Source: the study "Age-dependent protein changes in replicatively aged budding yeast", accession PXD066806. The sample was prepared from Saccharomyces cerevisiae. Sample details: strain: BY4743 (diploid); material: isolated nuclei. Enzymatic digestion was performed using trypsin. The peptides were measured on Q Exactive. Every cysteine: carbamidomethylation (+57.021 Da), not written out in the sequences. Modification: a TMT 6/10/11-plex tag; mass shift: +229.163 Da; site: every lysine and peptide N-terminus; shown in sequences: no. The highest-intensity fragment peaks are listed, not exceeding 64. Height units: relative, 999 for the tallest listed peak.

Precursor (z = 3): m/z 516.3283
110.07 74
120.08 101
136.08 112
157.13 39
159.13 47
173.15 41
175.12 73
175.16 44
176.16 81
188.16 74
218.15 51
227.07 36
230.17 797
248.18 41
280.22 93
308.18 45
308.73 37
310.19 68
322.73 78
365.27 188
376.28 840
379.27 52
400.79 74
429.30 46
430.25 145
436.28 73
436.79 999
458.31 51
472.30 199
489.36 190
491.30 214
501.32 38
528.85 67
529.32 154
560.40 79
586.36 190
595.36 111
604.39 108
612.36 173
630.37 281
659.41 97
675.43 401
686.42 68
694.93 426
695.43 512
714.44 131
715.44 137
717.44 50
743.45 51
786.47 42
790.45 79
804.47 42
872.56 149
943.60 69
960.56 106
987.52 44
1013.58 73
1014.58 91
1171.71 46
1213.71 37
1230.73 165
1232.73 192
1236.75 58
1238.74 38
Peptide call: KGLDAIDK (0.99)
PTMs: only the fixed ones; Cleavages seen: 7 of 7
Fragment annotation: 230.17: whole tag, 322.73: b2(2+), 376.28: y1, 379.27: b3(2+), 436.79: b4(2+), 472.30: b5(2+), 491.30: y2, 528.85: b6(2+), 586.36: b7(2+), 604.39: y3, 675.43: y4, 790.45: y5, 872.56: b4, 943.60: b5, 960.56: y7, 1171.71: b7